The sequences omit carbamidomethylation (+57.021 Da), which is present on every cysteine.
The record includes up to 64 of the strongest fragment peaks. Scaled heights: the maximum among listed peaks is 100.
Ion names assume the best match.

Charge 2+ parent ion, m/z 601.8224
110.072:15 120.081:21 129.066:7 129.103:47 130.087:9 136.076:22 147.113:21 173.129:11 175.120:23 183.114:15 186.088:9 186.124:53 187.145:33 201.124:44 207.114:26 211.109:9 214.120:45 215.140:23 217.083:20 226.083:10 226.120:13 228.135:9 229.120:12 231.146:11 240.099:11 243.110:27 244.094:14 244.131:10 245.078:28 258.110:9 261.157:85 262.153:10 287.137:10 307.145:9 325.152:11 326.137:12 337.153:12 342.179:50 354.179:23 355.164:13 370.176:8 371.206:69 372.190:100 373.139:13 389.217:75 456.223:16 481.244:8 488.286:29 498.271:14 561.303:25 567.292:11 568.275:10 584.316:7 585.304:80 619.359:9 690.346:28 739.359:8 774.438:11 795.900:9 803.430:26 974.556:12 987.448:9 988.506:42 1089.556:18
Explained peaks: y1 +R (175.120) | y2 +S (262.153) | y5 +GLE (561.303) | y6 +E (690.346) | y7 +L (803.430) | y9 +GQ (988.506) | y10 +T (1089.556) | b2 +IT (215.140) | a2 (187.145)
Candidate sequences: {"ITGQLEGLESR": "confident, 99%"}
Formula: C50H87N15O19 | Bond coverage: 7 of 10 | From protein: Microtubule-actin cross-linking factor 1 isoform X12 (MACF1, A0A6J2FCI8)

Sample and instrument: Taxonomy: Zalophus californianus. Sample conditions: material: cerebrospinal fluid; setting: stranded animals in rehabilitation, collected post-mortem. Enzyme: trypsin. The experiment used Orbitrap Fusion Lumos as its mass spectrometer.